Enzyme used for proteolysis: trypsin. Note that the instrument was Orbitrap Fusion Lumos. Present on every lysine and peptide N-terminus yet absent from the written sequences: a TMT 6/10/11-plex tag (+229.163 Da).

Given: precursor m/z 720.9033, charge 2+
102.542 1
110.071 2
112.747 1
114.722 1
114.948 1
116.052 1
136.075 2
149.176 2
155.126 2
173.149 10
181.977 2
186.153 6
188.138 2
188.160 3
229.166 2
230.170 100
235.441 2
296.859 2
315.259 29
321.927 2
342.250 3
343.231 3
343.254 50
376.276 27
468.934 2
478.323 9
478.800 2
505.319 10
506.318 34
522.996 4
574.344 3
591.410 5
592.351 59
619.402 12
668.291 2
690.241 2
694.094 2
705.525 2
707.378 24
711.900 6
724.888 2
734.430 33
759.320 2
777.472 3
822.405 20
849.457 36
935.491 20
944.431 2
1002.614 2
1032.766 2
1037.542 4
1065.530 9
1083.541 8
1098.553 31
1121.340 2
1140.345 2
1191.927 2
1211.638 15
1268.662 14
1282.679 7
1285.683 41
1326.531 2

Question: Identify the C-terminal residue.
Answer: Lysine, symbol K.

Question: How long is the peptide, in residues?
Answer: Residue count: 8.

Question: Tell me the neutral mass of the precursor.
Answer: Evaluating 2 × (m/z − 1.00728) gives 1439.792 Da.

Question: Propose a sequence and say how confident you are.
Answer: LYLDDSEK
Match confidence: confident

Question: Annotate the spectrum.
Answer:
* 376.276 = y_1
* 505.319 = y_2
* 592.351 = y_3
* 707.378 = y_4
* 822.405 = y_5
* 935.491 = y_6
* 1098.553 = y_7
* 343.254 = b_1
* 506.318 = b_2
* 619.402 = b_3
* 734.430 = b_4
* 849.457 = b_5
* 1065.530 = b_7
* 574.344 = y_3-H2O
* 315.259 = a_1
* 478.323 = a_2
* 591.410 = a_3
* 1037.542 = a_7
* 711.900 = parent-H2O^2
* 136.075 = imm Y
* 230.170 = cleaved tag

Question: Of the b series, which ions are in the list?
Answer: b1, b2, b3, b4, b5 and b7.

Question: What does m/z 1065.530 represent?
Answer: The peak at m/z 1065.530 is assigned to b_7, which represents the first 7 residues (LYLDDSE), charge 1+.

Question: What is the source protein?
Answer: E3 SUMO-protein ligase RanBP2 (RANBP2, A0A8C0PI74), residues 2715 to 2722.

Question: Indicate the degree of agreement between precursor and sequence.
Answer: The calculated m/z is 720.9030, so the error is +0.5 ppm.